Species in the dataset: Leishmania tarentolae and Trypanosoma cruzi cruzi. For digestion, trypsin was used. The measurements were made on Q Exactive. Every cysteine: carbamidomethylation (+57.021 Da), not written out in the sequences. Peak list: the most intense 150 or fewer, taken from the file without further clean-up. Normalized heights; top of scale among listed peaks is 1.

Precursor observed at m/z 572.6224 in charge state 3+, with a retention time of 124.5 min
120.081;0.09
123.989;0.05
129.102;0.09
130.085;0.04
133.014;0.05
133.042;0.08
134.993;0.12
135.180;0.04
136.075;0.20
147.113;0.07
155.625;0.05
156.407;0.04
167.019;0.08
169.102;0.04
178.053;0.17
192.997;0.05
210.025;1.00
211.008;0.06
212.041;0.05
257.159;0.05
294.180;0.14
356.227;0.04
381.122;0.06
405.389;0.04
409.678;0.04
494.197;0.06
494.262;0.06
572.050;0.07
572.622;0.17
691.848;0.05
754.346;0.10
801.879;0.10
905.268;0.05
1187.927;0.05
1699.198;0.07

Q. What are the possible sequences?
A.
1) LGYCIQKVMEAEFK | 99%

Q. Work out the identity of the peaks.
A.
147.113	y1
294.180	y2
494.262	y4
754.346	y6
691.848	y11++
801.879	y13++
494.197	b4
129.102	y1-H2O
130.085	y1-NH3
572.622	prec+++
356.227	int. QKV
381.122	int. GYC
120.081	Imm-F
133.042	Imm-C(cam)
136.075	Imm-Y

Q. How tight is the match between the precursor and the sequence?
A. Referenced to the computed m/z of 572.6214, the error is +1.8 ppm.

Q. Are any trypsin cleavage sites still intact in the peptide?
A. Yes, 1; the enzyme did not cut after K7.

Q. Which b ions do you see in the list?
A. b4.

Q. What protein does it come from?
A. Uncharacterized protein (ECC02_006179, A0A7J6Y3S5, Trypanosoma cruzi), residues 209 to 222; number of other genes with the same peptide: 2.